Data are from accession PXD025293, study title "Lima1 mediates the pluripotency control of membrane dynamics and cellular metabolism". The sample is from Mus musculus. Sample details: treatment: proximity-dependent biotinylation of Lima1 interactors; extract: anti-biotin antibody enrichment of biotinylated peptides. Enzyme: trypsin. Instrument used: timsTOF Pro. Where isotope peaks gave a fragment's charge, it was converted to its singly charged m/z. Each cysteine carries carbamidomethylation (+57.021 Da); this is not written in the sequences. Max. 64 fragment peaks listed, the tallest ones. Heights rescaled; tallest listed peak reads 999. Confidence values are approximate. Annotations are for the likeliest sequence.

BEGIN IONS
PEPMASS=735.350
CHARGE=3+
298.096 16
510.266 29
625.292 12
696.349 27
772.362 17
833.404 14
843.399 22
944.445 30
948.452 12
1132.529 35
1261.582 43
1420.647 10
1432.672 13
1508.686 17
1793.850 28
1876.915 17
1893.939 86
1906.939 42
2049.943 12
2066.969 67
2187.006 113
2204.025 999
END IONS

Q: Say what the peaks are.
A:
- b2, 298.10
- y4, 510.27
- y5, 625.29
- b6, 696.35
- y6, 772.36
- b7, 833.40
- y7, 843.40
- y8, 944.45
- b10, 1132.53
- b13, 1432.67
- y13, 1508.69
- y16, 1793.85
- y17, 1906.94
- y18-NH3, 2049.94
- y18, 2066.97
- p, 2204.03

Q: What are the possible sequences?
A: {"HCISVVHNGQQTAFDFTSR": "99%"}